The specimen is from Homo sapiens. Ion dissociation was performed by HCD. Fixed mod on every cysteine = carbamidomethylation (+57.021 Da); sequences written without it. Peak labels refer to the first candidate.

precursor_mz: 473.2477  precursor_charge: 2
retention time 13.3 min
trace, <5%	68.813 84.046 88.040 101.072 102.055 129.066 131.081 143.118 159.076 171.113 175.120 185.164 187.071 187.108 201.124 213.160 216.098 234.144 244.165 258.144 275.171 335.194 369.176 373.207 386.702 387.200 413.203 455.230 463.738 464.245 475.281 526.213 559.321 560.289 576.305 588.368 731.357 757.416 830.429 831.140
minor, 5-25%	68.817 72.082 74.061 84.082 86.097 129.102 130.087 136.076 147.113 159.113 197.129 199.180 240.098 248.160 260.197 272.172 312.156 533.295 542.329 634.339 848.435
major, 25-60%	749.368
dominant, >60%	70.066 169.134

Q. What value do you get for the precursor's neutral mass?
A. 944.481 Da = 2 × (m/z − 1.00728).

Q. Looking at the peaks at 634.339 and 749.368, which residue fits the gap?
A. With a residue mass of 115.027, aspartate (D) matches the gap of 115.029.

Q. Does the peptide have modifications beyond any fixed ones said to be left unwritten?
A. No, there is none to report.

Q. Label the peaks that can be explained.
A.
m/z 147.113: y1
m/z 248.160: y2
m/z 335.194: y3
m/z 533.295: y5
m/z 634.339: y6
m/z 749.368: y7
m/z 848.435: y8
m/z 197.129: b2
m/z 312.156: b3
m/z 413.203: b4
m/z 129.102: y1-H2O
m/z 130.087: y1-NH3
m/z 258.144: y5-H2O++
m/z 731.357: y7-H2O
m/z 830.429: y8-H2O
m/z 169.134: a2
m/z 464.245: p-H2O++
m/z 70.066: Imm-P
m/z 72.082: Imm-V
m/z 74.061: Imm-T
m/z 84.082: Imm-K-NH3
m/z 88.040: Imm-D

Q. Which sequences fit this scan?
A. PVDTPTSTK
Confidence in the match: 99%

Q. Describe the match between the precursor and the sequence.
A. Referenced to the computed m/z of 473.2480, the error is -0.7 ppm.

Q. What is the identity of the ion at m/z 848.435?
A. It is y8 at m/z 848.435: the last 8 residues (VDTPTSTK), charge 1+.

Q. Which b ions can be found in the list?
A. b2, b3 and b4.